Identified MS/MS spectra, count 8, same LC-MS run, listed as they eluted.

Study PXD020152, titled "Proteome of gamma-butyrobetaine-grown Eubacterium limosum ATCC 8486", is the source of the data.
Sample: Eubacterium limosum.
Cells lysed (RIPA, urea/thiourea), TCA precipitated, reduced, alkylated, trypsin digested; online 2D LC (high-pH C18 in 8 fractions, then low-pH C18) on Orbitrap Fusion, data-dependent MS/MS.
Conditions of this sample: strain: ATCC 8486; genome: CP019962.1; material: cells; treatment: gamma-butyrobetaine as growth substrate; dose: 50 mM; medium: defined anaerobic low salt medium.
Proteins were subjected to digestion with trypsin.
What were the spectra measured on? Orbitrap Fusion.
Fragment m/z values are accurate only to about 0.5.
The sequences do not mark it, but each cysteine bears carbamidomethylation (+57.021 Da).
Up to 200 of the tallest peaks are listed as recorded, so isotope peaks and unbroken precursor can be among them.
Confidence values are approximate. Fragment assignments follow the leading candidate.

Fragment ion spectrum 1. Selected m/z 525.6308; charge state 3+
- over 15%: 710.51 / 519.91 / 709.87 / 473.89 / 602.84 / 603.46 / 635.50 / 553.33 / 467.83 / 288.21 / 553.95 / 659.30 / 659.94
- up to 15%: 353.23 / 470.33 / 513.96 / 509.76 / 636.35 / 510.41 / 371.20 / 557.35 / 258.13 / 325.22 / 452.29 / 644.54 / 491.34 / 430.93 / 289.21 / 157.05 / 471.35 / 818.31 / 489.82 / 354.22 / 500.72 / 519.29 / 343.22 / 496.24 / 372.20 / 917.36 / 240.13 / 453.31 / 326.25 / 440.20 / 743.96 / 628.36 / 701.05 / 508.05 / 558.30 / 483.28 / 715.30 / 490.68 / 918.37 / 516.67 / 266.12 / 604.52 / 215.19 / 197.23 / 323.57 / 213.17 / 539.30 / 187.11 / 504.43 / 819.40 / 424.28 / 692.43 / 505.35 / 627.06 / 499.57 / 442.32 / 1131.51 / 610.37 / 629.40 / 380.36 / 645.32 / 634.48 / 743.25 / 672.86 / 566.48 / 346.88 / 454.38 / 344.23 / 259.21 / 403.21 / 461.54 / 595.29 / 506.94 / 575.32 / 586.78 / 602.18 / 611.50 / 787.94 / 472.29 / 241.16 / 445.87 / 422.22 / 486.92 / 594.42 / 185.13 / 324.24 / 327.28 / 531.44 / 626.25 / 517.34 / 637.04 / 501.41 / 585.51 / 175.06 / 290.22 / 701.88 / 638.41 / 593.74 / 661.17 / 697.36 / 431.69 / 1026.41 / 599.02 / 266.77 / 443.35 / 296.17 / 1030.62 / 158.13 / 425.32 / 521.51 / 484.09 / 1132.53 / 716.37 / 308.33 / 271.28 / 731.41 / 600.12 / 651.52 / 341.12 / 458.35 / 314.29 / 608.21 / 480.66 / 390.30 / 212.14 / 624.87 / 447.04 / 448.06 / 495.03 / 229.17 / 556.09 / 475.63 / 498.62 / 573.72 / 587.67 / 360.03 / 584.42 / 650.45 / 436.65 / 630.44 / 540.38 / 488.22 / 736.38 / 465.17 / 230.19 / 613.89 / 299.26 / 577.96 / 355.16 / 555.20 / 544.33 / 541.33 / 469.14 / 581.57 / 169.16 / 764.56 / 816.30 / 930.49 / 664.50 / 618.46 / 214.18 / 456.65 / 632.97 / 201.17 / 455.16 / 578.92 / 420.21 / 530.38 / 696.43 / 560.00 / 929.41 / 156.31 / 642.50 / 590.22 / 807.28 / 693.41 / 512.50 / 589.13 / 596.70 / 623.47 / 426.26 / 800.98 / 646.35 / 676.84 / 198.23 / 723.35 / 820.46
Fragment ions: 288.21 y2, 430.93 y7++, 509.76 y9++, 553.33 y10++, 602.84 y11++, 659.30 y12++, 709.87 y13++, 473.89 y13+++, 258.13 b3, 371.20 b4, 470.33 b5, 557.35 b6, 644.54 b13++, 353.23 b4-H2O, 452.29 b5-H2O, 513.96 b11-H2O++, 635.50 b13-H2O++, 519.91 precursor-H2O+++, 354.22 b4-H2O M+1, 372.20 b4 M+1, 453.31 b5-H2O M+1, 471.35 b5 M+1, 558.30 b6 M+1
Best match: GVTLVSASTLDKDLR [99%]
PTMs: none
Molecular formula: C67H119N19O24
Backbone bonds with an ion: 7 of 14
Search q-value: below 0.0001
From protein: Large ribosomal subunit protein uL18 (rplR, A0AAC9W207)
Residues: 50-64
Species: Eubacterium limosum

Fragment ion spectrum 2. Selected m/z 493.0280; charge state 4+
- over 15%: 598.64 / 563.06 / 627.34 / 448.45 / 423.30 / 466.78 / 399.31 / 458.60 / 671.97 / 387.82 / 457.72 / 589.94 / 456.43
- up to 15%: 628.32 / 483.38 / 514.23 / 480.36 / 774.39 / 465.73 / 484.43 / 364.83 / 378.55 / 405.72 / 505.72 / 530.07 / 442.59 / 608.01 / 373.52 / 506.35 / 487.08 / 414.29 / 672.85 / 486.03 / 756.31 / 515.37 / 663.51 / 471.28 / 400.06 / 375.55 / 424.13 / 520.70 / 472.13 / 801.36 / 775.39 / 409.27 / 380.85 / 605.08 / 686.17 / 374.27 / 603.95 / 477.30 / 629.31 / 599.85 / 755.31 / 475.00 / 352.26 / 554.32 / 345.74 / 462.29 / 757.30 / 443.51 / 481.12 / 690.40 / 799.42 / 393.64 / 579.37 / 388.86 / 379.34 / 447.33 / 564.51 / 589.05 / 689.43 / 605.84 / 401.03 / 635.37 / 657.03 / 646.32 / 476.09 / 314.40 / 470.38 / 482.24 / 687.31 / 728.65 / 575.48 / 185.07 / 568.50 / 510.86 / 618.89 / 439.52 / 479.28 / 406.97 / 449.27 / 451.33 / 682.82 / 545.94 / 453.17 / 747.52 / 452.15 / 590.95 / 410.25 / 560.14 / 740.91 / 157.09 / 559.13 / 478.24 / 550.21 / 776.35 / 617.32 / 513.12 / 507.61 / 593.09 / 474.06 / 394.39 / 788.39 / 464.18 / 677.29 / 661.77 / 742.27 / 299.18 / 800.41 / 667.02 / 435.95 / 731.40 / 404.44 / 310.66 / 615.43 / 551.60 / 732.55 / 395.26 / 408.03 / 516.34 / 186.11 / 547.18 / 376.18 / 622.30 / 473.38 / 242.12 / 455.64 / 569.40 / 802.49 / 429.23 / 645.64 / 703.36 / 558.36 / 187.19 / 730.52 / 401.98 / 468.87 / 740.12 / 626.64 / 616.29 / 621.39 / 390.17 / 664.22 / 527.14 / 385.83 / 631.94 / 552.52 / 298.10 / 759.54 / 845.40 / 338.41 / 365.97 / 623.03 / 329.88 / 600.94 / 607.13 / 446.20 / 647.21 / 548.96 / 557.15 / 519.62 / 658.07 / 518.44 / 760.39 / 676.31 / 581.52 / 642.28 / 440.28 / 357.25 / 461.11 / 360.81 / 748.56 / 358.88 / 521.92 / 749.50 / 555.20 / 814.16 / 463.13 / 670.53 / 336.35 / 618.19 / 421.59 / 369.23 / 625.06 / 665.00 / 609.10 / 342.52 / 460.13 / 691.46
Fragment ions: 456.43 y8++, 505.72 y9++, 563.06 y10++, 598.64 y11++, 671.97 y12++, 448.45 y12+++, 399.31 b3, 514.23 b4, 627.34 b5, 774.39 b6, 387.82 b6++, 423.30 b7++, 480.36 b8++, 405.72 b10+++, 515.37 b4 M+1, 628.32 b5 M+1, 775.39 b6 M+1
Best match: RELDLFANVRPVSVPEK [99%]
PTMs: none
Molecular formula: C88H145N25O26
Backbone bonds with an ion: 8 of 16
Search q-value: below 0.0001

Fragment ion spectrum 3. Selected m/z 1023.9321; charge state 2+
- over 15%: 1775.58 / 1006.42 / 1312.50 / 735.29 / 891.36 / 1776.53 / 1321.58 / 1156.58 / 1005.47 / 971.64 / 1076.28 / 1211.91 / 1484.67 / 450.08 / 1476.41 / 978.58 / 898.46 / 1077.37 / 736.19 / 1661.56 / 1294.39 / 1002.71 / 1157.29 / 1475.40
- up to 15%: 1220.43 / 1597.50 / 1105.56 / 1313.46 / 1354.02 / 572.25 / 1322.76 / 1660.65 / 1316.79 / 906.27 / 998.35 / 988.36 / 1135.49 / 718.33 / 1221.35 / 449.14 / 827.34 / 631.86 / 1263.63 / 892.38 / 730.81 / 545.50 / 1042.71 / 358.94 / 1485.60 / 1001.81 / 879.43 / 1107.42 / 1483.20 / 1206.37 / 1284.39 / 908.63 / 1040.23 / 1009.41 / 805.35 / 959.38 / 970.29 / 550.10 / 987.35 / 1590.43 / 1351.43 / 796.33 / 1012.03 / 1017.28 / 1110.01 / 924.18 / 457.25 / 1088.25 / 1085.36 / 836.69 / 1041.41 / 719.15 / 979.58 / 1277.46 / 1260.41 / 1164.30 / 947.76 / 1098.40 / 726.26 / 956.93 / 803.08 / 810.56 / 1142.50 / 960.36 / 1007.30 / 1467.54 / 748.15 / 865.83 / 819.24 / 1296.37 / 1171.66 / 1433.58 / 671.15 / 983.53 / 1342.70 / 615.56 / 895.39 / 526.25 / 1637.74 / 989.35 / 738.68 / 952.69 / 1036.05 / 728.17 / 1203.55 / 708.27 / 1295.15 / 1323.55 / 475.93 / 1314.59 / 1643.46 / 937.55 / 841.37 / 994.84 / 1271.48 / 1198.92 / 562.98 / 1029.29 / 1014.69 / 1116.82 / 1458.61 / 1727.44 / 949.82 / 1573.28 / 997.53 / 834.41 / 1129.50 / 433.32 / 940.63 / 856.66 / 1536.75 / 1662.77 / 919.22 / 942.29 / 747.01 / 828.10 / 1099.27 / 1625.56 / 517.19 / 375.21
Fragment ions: 572.25 y5, 735.29 y6, 834.41 y7, 891.36 y8, 1006.42 y9, 1105.56 y10, 1220.43 y11, 1321.58 y12, 1484.67 y13, 450.08 b3, 726.26 b5, 827.34 b6, 942.29 b7, 1156.58 b9, 1312.50 b11, 1475.40 b12, 1660.65 b14, 1775.58 b15, 718.33 y6-NH3, 988.36 y9-H2O, 1203.55 y11-NH3, 708.27 b5-H2O, 1294.39 b11-H2O, 719.15 y6-NH3 M+1, 736.19 y6 M+1, 892.38 y8 M+1, 1007.30 y9 M+1, 1221.35 y11 M+1, 1313.46 b11 M+1, 1322.76 y12 M+1, 1485.60 y13 M+1, 1776.53 b15 M+1
Best match: CCEIYTDVDGVYNADPR [99%]
PTMs: only the fixed ones
Molecular formula: C85H127N23O32S2
Backbone bonds with an ion: 12 of 16
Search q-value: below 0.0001

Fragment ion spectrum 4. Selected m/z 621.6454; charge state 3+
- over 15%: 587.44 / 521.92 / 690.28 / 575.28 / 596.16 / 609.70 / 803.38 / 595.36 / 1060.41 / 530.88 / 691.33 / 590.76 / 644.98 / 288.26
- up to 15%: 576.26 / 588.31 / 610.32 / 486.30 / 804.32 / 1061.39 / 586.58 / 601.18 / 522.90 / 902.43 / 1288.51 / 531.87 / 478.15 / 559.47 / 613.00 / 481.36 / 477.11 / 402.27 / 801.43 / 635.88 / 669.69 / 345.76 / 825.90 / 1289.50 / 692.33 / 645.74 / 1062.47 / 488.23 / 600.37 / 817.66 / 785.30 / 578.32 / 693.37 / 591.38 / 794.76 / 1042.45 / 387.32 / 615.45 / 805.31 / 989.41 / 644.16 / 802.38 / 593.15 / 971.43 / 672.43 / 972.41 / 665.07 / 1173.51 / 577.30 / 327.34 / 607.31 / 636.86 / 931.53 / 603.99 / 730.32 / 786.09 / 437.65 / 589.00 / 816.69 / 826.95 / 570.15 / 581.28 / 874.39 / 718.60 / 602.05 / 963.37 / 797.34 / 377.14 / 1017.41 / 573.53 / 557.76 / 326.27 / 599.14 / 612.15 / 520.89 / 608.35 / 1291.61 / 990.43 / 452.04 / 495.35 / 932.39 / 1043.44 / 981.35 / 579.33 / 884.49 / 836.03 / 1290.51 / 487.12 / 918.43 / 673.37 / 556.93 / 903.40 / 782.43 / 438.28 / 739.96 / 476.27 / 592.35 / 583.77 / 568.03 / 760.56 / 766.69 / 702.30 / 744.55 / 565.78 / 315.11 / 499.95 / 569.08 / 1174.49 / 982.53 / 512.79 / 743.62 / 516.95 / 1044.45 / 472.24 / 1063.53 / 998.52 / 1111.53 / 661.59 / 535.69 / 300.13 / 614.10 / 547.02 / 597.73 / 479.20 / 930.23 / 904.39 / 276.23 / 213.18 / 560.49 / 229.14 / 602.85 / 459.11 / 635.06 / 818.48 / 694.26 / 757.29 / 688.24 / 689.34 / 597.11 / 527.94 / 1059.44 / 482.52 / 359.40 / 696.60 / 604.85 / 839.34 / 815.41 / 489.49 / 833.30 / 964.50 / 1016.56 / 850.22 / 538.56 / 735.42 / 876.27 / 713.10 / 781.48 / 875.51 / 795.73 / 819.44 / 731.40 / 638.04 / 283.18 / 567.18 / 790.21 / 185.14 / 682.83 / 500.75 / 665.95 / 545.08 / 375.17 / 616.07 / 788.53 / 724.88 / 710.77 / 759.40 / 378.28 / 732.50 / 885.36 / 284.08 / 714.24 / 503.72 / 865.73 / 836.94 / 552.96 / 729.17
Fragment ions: 377.14 y3, 478.15 y4, 575.28 y5, 288.26 y5++, 690.28 y6, 803.38 y7, 874.39 y8, 437.65 y8++, 481.36 y9++, 825.90 y15++, 326.27 b3, 601.18 b5, 730.32 b6, 801.43 b7, 902.43 b8, 989.41 b9, 1060.41 b10, 530.88 b10++, 1173.51 b11, 587.44 b11++, 1288.51 b12, 644.98 b12++, 971.43 b9-H2O, 1042.45 b10-H2O, 521.92 b10-H2O++, 486.30 b4 or b9-H2O++, 378.28 y3 M+1, 479.20 y4 M+1, 576.26 y5 M+1, 602.05 b5 M+1, 691.33 y6 M+1, 731.40 b6 M+1, 802.38 b7 M+1, 804.32 y7 M+1, 875.51 y8 M+1, 903.40 b8 M+1, 990.43 b9 M+1, 1043.44 b10-H2O M+1, 1061.39 b10 M+1, 1174.49 b11 M+1, 1289.50 b12 M+1
Best match: VLLCDEATSALDPTTTR [99%]
PTMs: only the fixed ones
Molecular formula: C77H131N21O30S
Backbone bonds with an ion: 12 of 16
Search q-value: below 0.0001

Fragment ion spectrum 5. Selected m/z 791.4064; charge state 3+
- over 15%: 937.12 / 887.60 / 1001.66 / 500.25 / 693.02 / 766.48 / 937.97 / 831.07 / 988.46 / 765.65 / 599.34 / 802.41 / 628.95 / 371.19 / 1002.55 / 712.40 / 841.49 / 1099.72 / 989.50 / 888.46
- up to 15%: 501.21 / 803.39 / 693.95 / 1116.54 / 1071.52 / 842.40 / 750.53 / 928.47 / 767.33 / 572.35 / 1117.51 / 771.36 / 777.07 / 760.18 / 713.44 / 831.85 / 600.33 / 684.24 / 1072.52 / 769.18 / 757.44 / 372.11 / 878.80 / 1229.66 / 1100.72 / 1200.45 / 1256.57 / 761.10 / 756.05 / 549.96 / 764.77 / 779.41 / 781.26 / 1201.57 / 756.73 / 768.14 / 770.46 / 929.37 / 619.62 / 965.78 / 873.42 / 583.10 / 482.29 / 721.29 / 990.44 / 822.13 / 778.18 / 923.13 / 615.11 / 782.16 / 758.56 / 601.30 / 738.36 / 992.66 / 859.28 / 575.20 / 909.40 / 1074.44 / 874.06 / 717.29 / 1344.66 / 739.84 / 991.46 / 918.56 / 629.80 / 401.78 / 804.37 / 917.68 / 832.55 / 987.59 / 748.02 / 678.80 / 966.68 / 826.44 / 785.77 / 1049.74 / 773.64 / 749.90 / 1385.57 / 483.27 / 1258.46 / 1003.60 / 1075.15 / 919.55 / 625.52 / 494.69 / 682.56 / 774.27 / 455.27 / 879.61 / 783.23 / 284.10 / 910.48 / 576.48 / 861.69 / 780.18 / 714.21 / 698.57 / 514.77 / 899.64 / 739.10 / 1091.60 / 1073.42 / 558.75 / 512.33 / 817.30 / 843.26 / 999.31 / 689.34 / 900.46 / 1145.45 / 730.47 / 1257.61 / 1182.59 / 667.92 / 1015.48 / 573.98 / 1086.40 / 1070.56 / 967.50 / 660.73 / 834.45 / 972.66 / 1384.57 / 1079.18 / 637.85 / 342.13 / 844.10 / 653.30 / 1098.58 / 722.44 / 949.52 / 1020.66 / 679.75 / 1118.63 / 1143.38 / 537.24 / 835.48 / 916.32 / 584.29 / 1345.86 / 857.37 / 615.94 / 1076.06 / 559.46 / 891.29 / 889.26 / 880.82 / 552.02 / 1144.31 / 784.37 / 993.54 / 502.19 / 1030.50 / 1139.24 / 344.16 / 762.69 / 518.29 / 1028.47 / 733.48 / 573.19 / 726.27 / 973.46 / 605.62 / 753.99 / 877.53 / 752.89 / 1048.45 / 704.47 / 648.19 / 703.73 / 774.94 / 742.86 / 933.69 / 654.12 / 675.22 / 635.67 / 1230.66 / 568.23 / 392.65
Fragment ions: 371.19 y3, 500.25 y4, 599.34 y5, 712.40 y6, 841.49 y7, 988.46 y8, 1116.54 y9, 1229.66 y10, 1344.66 y11, 575.20 b5, 802.41 b8, 572.35 b11++, 1256.57 b12, 628.95 b12++, 693.02 b13++, 766.48 b14++, 831.07 b15++, 887.60 b16++, 937.12 b17++, 1001.66 b18++, 1099.72 b20++, 482.29 y4-H2O, 372.11 y3 M+1, 501.21 y4 M+1, 600.33 y5 M+1, 713.44 y6 M+1, 803.39 b8 M+1, 989.50 y8 M+1, 1117.51 y9 M+1, 1230.66 y10 M+1, 1257.61 b12 M+1
Best match: SHHNVGGLPEDLQFELVEPVR [99%]
PTMs: none
Molecular formula: C105H162N30O33
Backbone bonds with an ion: 12 of 20
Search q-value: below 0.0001

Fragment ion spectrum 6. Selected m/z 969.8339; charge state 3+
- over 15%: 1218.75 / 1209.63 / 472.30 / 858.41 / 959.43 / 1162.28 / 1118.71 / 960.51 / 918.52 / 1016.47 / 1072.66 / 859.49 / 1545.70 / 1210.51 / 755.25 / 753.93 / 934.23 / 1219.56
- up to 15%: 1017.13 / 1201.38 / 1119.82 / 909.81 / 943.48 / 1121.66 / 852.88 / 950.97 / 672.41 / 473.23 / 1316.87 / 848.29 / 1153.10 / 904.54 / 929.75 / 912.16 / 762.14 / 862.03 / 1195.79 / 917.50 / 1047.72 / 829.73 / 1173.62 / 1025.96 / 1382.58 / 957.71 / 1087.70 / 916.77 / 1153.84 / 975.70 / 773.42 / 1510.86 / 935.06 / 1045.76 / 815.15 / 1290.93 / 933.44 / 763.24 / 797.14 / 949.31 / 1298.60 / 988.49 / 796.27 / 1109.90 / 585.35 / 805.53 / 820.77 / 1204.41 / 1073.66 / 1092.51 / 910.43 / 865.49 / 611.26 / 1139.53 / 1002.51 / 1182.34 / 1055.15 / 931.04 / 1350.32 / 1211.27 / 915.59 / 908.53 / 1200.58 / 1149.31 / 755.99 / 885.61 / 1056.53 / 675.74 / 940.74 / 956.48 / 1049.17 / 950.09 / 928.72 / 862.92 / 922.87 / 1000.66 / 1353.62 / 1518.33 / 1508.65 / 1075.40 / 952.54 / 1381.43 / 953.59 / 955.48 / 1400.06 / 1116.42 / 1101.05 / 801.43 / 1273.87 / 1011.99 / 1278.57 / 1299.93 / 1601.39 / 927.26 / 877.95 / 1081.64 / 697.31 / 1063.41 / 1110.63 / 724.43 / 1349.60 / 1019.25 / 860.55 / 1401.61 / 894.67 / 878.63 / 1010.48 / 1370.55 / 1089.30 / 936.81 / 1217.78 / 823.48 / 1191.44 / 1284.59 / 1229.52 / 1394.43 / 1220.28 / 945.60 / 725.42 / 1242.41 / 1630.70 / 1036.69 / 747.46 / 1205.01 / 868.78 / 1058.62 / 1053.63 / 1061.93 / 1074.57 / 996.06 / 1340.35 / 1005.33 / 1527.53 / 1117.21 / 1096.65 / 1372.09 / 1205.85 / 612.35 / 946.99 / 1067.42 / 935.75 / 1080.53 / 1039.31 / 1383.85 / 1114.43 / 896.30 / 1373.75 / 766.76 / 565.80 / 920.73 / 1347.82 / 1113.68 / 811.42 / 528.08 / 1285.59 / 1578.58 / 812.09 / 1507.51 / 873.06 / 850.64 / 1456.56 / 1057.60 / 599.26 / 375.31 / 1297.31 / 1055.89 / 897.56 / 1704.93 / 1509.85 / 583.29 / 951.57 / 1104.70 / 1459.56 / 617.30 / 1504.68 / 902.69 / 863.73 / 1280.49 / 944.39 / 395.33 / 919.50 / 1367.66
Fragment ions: 375.31 y3, 472.30 y4, 585.35 y5, 672.41 y6, 801.43 y7, 858.41 y8, 959.43 y9, 1072.66 y10, 611.26 b6, 724.43 b7, 753.93 b15++, 862.03 b17++, 918.52 b18++, 1025.96 b20++, 1162.28 b23++, 1218.75 b24++, 1316.87 b26++, 852.88 b17-H2O++, 1016.47 b20-H2O++, 1153.10 b23-H2O++, 1209.63 b24-H2O++, 1118.71 b22++ or b11, 473.23 y4 M+1, 859.49 y8 M+1, 960.51 y9 M+1, 1073.66 y10 M+1
Best match: IPVDGEIISGHSSVDESLLTGESIPVEK [90%]
PTMs: none
Molecular formula: C126H207N31O47
Backbone bonds with an ion: 13 of 27
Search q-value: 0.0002

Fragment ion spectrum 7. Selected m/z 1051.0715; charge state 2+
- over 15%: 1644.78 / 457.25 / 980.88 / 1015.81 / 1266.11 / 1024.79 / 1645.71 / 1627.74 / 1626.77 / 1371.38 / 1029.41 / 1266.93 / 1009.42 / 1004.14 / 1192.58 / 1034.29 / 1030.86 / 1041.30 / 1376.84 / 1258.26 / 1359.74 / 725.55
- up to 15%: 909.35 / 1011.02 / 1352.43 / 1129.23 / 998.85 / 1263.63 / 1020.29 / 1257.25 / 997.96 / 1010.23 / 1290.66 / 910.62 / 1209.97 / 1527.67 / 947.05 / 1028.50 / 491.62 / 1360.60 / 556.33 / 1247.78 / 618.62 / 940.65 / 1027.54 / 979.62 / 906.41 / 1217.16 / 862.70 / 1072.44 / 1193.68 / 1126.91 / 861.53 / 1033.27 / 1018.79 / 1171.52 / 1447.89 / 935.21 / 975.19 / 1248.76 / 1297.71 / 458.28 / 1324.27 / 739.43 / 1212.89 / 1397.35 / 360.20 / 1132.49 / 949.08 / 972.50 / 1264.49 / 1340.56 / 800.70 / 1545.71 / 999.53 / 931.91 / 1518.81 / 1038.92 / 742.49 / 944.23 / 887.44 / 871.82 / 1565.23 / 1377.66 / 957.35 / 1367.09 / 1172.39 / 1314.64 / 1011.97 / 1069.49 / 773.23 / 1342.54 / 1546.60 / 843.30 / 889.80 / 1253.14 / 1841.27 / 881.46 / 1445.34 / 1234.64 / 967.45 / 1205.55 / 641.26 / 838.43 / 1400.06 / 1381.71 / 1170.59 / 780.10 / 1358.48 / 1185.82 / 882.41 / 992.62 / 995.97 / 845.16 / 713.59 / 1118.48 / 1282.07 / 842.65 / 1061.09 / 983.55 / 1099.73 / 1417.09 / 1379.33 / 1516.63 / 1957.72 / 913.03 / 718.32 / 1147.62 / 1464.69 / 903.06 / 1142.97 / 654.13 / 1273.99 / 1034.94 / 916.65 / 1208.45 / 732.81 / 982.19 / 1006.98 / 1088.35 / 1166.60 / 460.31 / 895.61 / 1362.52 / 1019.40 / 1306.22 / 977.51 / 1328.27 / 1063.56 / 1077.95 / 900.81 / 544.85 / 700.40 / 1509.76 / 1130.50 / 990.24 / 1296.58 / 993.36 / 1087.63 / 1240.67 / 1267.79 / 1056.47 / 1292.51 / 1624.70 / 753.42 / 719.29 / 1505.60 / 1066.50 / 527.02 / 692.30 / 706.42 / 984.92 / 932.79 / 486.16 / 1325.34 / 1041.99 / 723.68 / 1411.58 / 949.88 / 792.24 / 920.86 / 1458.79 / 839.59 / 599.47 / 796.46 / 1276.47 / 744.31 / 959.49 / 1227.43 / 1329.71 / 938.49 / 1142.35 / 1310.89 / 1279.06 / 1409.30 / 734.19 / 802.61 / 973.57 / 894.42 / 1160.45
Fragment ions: 360.20 y3, 457.25 y4, 556.33 y5, 742.49 y7, 972.50 y9, 1029.41 y10, 1192.58 y11, 1263.63 y12, 1376.84 y13, 1447.89 y14, 1518.81 y15, 725.55 b9, 838.43 b10, 1072.44 b12, 1359.74 b15, 1545.71 b17, 1644.78 b18, 1527.67 b17-H2O, 1626.77 b18-H2O, 909.35 b11 or y18++, 458.28 y4 M+1, 839.59 b10 M+1, 973.57 y9 M+1, 1193.68 y11 M+1, 1264.49 y12 M+1, 1360.60 b15 M+1, 1377.66 y13 M+1, 1546.60 b17 M+1, 1627.74 b18-H2O M+1, 1645.71 b18 M+1
Best match: VGGAQAVAALAYGTESVVPVNK [99%]
PTMs: none
Molecular formula: C93H153N25O30
Backbone bonds with an ion: 11 of 21
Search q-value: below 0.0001
From protein: Histidinol dehydrogenase (hisD, A0AAC9QSJ8)
Residues: 183-204
Species: Eubacterium limosum

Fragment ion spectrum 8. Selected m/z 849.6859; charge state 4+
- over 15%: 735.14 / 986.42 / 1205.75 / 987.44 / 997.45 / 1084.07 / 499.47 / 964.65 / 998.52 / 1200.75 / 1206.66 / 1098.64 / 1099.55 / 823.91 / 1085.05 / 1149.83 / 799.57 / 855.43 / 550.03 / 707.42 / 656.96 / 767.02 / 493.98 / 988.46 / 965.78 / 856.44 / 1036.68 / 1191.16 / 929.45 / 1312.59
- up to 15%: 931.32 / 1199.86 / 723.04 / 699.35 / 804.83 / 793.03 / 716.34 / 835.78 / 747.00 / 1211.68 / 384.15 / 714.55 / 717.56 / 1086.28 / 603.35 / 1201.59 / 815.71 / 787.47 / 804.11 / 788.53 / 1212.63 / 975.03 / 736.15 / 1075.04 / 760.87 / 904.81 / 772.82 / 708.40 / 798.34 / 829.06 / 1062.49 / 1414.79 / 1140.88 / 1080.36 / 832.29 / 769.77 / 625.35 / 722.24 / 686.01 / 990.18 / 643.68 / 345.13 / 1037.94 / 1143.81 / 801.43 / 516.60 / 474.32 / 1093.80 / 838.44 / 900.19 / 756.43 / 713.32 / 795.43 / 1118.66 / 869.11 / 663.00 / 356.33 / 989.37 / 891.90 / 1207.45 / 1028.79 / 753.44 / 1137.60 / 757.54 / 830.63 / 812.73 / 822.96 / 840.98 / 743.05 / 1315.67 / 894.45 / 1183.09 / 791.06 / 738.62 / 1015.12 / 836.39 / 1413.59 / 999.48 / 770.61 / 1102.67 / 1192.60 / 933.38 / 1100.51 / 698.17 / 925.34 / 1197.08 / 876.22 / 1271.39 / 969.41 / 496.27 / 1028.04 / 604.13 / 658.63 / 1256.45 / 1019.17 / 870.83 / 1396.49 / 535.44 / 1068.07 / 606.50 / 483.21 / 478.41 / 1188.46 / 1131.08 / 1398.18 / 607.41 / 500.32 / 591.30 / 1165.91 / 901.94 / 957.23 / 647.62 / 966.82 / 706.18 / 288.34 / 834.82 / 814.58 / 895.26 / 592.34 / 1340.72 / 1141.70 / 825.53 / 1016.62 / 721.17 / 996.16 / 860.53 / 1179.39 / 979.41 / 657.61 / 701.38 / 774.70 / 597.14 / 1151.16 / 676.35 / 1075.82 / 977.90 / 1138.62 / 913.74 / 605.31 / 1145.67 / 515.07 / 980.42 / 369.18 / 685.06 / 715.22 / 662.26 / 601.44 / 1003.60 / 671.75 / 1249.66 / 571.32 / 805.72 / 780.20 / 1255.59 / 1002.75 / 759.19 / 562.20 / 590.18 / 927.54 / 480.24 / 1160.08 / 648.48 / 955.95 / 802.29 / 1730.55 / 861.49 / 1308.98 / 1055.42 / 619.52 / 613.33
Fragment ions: 345.13 y3, 474.32 y4, 603.35 y5, 716.34 y6, 787.47 y7, 997.45 y9, 499.47 y9++, 1098.64 y10, 550.03 y10++, 1211.68 y11, 964.65 y17++, 1205.75 y22++, 496.27 b5, 625.35 b6, 756.43 b7, 855.43 b8, 986.42 b9, 1255.59 b12, 735.14 b14++, 799.57 b15++, 929.45 b17++, 1036.68 b19++, 1149.83 b21++, 699.35 y6-NH3, 1084.07 b20-H2O++, 1191.16 b22-H2O++, 856.44 b8 M+1, 987.44 b9 M+1, 998.52 y9 M+1, 1212.63 y11 M+1
Best match: LPEGVEMVMPGDNVEMEITLITPIAIEEGLR [99%]
PTMs: none
Molecular formula: C148H247N35O49S3
Backbone bonds with an ion: 18 of 30
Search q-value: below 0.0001